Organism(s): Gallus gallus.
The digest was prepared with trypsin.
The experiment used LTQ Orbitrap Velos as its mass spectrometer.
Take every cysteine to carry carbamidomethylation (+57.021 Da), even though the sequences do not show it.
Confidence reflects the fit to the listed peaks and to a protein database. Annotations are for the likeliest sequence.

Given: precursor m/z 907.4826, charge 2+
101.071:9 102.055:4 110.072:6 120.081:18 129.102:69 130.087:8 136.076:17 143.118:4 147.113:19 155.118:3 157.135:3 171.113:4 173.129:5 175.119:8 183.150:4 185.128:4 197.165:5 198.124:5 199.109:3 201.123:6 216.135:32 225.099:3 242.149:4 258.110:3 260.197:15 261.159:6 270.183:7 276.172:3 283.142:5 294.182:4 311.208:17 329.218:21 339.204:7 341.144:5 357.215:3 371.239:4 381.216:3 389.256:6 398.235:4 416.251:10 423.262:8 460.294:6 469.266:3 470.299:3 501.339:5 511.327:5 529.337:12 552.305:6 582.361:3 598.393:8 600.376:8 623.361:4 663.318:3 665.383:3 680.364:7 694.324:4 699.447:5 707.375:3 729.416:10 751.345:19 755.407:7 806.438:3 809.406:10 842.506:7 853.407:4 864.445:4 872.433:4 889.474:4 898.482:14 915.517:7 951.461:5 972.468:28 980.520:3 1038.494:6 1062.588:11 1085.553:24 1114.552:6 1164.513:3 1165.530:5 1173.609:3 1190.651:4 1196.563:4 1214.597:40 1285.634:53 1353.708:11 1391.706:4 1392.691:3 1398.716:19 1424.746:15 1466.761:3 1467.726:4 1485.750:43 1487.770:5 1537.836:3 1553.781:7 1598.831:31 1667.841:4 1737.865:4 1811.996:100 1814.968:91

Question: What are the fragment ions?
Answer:
y1: 147.113
y2: 260.197
y3: 423.262
y4: 552.305
y5: 680.364
y6: 809.406
y7: 972.468
y8: 1085.553
y9: 1214.597
y10: 1285.634
y11: 1398.716
y12: 1485.750
y13: 1598.831
b2: 216.135
b3: 329.218
b4: 416.251
b5: 529.337
b6: 600.376
b7: 729.416
b8: 842.506
b12: 1391.706
b14: 1667.841
y1-H2O: 129.102
y1-NH3: 130.087
b2-H2O: 198.124
b2-NH3: 199.109
b3-H2O: 311.208
b5-H2O: 511.327
b6-H2O: 582.361
a5: 501.339
p-H2O²⁺: 898.482
int LA-CO: 157.135
int LS-CO: 173.129
int LA: 185.128
int LS: 201.123
int EQ: 258.110
immonium Q: 101.071
immonium E: 102.055
immonium Y: 136.076

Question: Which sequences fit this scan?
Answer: SKLSLAEIYEQEYLK
Match confidence: 0.99

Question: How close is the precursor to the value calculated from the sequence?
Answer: Compared with the calculated m/z (907.4827), the error amounts to -0.2 ppm.

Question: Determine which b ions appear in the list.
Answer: b2, b3, b4, b5, b6, b7, b8, b12 and b14.